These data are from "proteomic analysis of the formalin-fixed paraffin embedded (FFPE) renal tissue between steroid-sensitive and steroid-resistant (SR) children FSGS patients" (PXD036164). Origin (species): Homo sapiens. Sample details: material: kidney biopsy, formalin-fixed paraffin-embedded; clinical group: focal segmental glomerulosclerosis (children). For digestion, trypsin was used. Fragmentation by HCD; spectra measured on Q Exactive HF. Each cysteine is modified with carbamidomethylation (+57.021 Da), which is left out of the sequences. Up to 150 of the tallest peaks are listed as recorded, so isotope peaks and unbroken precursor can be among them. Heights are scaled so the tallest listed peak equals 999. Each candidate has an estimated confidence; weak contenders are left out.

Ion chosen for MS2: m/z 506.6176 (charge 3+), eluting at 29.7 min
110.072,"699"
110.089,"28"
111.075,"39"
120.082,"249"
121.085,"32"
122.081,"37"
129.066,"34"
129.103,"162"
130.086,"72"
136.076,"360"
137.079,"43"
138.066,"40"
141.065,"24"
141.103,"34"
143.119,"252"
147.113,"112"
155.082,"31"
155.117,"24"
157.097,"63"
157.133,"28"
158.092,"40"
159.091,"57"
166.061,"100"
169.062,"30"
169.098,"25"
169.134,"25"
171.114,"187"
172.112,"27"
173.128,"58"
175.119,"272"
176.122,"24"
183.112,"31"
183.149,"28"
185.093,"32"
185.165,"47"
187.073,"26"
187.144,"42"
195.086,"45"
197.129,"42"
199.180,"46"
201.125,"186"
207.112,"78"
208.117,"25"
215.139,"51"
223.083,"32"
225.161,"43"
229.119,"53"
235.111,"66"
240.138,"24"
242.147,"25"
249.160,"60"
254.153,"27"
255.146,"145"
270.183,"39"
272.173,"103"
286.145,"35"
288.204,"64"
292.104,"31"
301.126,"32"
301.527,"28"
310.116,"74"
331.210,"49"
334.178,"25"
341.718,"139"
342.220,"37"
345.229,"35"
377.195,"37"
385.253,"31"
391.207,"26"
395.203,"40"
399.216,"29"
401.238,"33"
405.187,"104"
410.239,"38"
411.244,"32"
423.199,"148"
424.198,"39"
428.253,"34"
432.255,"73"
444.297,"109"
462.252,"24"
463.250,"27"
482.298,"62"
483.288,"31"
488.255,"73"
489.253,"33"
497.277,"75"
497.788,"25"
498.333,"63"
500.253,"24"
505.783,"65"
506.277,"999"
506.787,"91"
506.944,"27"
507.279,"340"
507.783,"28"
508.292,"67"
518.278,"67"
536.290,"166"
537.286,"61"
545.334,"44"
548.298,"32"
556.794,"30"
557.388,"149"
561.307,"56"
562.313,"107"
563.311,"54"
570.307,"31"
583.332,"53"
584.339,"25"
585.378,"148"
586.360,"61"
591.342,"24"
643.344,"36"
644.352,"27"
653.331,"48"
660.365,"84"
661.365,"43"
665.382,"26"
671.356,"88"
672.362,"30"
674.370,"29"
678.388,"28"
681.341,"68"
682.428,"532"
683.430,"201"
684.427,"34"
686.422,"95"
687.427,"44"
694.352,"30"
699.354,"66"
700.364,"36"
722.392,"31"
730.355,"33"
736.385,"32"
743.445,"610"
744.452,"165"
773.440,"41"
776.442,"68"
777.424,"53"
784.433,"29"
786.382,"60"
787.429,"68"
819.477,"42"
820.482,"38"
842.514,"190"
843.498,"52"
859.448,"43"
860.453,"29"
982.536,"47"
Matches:
1. (fo)-HGSIIYHPSLLPR 75%
2. (fo)-HGSIIYHPSILPR 10%
I/L variants: identical fragment masses.
Precursor neutral mass: 1516.831 Da
Annotated peaks for the first candidate: immonium H 110.072; immonium H 13C 111.075; immonium Y 136.076; immonium Y 13C 137.079; a1 138.066; internal PS-CO 157.097; y1-NH3 158.092; b1 166.061; internal SI-CO 173.128; y1 175.119; y1 13C 176.122; internal SI-H2O 183.112; internal PS 185.093; a2 195.086; internal SI 201.125; b2 223.083; y2-NH3 255.146; y2 272.173; b3-H2O 292.104; b3 310.116; y6++ 341.718; y6++ 13C 342.220; y3 385.253; a4 395.203; y7-H2O++ 401.238; b4-H2O 405.187; y7++ 410.239; b4 423.199; y4 498.333; a5 508.292; b5-H2O 518.278; b5 536.290; y5 585.378; a6 671.356; a6 13C 672.362; b6-H2O 681.341; y6 682.428; y6 13C 683.430; y6 13C2 684.427; b6 699.354; y7 819.477; y7 13C 820.482; y8 982.536